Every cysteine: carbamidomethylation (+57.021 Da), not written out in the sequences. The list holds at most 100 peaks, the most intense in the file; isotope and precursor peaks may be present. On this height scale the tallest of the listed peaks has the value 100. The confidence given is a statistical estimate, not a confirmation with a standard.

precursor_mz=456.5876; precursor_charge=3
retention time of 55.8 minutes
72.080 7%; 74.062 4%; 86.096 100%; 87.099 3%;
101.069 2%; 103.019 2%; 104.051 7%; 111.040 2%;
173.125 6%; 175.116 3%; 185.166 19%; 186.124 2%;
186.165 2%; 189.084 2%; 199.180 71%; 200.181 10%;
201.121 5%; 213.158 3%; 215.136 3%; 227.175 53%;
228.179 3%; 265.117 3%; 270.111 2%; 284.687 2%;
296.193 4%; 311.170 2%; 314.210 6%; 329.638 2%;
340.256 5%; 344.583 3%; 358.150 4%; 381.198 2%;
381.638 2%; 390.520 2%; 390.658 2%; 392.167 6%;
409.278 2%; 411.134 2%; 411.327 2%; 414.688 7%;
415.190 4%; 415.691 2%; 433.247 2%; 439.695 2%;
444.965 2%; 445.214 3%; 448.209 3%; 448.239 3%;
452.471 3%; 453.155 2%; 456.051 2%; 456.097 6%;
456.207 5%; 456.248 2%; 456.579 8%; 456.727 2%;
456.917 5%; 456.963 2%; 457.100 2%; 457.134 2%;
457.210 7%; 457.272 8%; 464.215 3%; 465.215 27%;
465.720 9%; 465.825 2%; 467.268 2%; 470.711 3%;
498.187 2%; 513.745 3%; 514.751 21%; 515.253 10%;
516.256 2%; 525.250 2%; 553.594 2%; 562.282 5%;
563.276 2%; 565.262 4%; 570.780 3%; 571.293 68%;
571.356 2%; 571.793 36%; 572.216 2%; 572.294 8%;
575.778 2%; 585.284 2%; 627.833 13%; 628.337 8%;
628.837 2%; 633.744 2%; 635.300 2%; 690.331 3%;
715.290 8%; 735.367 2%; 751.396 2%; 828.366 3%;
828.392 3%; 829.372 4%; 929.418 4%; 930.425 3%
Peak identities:
ion	m/z
y1 +R	175.116
y3 +GC	392.167
y4++ +H	265.117
y5++ +E	329.638
y6 +G	715.290
y6++	358.150
y7 +L	828.366
y7++	414.688
y8 +T	929.418
y8++	465.215
y9++ +V	514.751
y10++ +L	571.293
y10+++	381.198
y11++ +L	627.833
b2 +LL	227.175
b3 +L	340.256
y10-H2O++	562.282
a2	199.180
int. LV-CO	185.166
int. VT	201.121
int. LV	213.158
int. TL	215.136
immonium V	72.080
immonium L/I	86.096
immonium L/I 13C	87.099
a2 13C	200.181
b2 13C	228.179
y7++ 13C	415.190
y7++ 13C2	415.691
y8++ 13C	465.720
y9++ 13C	515.253
y10++ 13C	571.793
y10++ 13C2	572.294
y11++ 13C	628.337
y11++ 13C2	628.837
y8 13C	930.425
Putative IDs: {"LLLVTLGEHGCR": "99%"}
PTMs: only the fixed ones | Formula: C59H102N18O17S | Calculated monoisotopic mass: 1366.7391 Da | Explained intensity: 75% | Cleavages seen: 10 of 11 | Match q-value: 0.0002 | Precursor neutral mass: 1366.741 Da | Order taken from the database: G10-C11

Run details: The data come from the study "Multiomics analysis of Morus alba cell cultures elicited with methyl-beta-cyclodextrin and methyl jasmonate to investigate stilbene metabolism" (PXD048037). Material from Morus alba was analysed. Lyophilized cells washed, phenol protein extraction, methanol/ammonium acetate precipitation, trypsin digestion, C18 cleanup; Agilent 1290 UHPLC with AdvanceBio Peptide mapping column, 3-40% ACN gradient, 6550 iFunnel Q-TOF, Auto MS/MS top 20, label-free. Protease used: trypsin. These are CID spectra acquired on 6550 iFunnel Q-TOF LC/MS.